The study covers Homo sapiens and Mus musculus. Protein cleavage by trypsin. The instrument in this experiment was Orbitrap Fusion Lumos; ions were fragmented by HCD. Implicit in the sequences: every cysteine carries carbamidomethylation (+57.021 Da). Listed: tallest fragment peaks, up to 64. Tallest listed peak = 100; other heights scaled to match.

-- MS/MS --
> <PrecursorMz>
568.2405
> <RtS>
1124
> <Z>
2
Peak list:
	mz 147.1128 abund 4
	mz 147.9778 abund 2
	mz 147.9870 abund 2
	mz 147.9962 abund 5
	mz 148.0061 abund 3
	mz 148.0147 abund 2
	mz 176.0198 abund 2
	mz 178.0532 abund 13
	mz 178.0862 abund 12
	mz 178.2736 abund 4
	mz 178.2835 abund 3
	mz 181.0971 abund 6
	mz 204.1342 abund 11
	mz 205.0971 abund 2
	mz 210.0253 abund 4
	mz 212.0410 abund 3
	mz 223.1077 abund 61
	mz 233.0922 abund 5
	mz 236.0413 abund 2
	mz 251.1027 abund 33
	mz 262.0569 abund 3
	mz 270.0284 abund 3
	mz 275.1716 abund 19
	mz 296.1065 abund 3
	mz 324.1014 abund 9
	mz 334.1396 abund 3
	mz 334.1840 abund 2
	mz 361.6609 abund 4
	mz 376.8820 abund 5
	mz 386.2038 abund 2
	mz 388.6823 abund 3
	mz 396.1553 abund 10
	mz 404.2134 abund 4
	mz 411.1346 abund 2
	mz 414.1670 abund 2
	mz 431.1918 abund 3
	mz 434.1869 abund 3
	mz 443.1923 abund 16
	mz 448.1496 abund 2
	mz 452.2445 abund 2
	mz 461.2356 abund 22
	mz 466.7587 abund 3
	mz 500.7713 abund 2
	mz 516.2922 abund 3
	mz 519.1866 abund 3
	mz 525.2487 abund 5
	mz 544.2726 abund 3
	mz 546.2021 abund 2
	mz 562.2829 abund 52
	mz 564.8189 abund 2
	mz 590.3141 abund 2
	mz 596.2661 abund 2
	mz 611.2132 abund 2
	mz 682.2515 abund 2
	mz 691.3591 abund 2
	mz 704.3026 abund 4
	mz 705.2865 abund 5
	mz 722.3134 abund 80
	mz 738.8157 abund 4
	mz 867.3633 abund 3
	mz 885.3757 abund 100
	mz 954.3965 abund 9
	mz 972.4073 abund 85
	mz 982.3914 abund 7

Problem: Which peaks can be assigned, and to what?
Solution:
y1+: 147.11
y2+: 204.13
a2+: 223.11
b2-H2O+: 233.09
b2+: 251.10
y3+: 275.17
int(YC-CO): 296.11
int(YC): 324.10
y7++: 361.66
y4-H2O+: 386.20
b3-H2O+: 396.16
y4+: 404.21
int(SYC): 411.13
b3+: 414.17
y8-H2O++: 434.19
y8++: 443.19
int(CTGE): 448.15
y5+: 461.24
y6-H2O+: 544.27
y6+: 562.28
y7-H2O+: 704.30
y7-NH3+: 705.29
y7+: 722.31
y8-H2O+: 867.36
y8+: 885.38
y9-H2O+: 954.40
y9+: 972.41

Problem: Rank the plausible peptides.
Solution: YSYCTGEAGK [99%]

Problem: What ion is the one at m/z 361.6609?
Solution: The m/z 361.6609 peak is y7++, meaning the last 7 residues (CTGEAGK), charge 2+.